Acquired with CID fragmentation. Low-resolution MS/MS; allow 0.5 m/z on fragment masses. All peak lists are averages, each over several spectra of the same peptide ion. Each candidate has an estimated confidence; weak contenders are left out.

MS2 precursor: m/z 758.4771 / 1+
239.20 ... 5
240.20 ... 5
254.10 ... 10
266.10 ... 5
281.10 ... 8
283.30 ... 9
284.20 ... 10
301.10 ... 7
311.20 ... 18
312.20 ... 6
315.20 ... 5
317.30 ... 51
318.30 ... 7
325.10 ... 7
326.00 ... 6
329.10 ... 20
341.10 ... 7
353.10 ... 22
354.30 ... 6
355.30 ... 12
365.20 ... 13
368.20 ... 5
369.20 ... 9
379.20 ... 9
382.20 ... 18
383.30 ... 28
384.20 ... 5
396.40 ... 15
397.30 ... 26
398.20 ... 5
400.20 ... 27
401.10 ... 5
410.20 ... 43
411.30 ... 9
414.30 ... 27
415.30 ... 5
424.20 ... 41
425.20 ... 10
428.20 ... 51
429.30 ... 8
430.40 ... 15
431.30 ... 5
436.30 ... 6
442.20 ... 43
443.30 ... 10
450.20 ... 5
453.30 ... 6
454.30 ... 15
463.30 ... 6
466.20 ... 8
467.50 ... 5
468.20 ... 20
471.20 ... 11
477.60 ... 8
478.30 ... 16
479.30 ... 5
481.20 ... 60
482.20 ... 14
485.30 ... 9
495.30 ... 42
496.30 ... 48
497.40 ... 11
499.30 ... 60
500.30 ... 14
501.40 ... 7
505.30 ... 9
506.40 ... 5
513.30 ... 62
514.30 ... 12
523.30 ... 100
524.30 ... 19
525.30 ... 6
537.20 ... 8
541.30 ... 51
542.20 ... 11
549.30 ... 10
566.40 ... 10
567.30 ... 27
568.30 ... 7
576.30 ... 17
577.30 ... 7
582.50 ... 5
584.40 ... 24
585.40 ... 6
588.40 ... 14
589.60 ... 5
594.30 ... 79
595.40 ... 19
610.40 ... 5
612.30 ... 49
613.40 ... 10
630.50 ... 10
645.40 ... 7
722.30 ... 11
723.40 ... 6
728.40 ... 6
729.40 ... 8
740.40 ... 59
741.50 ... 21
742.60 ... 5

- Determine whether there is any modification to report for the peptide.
  No modification to report.

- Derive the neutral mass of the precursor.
  757.470 Da, found by subtracting 1.00728 from the m/z and multiplying the difference by 1.

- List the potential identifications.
  LGSAIVAK
Assignment confidence: 99%
Other possibilities: n/a

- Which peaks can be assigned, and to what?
  y3 +VAK 317.30
y6 +SAI 588.40
b4 329.10
b5 +I 442.20
b6 +V 541.30
b7 +A 612.30
b4-H2O 311.20
b5-H2O 424.20
b6-H2O 523.30
b7-H2O 594.30
a6 513.30
precursor-H2O 740.40
b5-H2O isotope 425.20
b5 isotope 443.30
b6-H2O isotope 524.30
b6 isotope 542.20
y6 isotope 589.60
b7-H2O isotope 595.40
b7 isotope 613.40